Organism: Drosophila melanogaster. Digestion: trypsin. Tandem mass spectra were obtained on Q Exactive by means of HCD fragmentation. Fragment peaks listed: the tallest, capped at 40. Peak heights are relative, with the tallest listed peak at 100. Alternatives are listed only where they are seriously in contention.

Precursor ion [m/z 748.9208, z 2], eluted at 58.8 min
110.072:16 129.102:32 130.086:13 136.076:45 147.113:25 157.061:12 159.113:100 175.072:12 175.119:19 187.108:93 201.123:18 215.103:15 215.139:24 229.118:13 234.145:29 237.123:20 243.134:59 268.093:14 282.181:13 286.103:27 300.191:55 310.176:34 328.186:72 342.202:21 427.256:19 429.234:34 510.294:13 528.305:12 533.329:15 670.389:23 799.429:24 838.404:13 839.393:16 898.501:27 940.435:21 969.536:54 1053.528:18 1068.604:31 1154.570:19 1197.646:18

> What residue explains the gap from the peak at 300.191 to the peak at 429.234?
The spacing comes out at 129.043. That corresponds to glutamate (E), residue mass 129.043.

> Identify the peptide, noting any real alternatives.
SVLEVAVEHSVLSK (prob. 0.99)

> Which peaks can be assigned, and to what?
| m/z | ion |
|---|---|
| 110.072 | immonium H |
| 129.102 | y1-H2O |
| 130.086 | y1-NH3 |
| 147.113 | y1 |
| 159.113 | a2 |
| 187.108 | b2 |
| 201.123 | int. LS |
| 215.139 | int. LE-CO |
| 229.118 | int. EV |
| 234.145 | y2 |
| 243.134 | int. LE |
| 282.181 | b3-H2O |
| 300.191 | b3 |
| 342.202 | int. VLE |
| 429.234 | b4 |
| 510.294 | b5-H2O |
| 528.305 | b5 |
| 533.329 | y5 |
| 670.389 | y6 |
| 799.429 | y7 |
| 898.501 | y8 |
| 969.536 | y9 |
| 1068.604 | y10 |
| 1197.646 | y11 |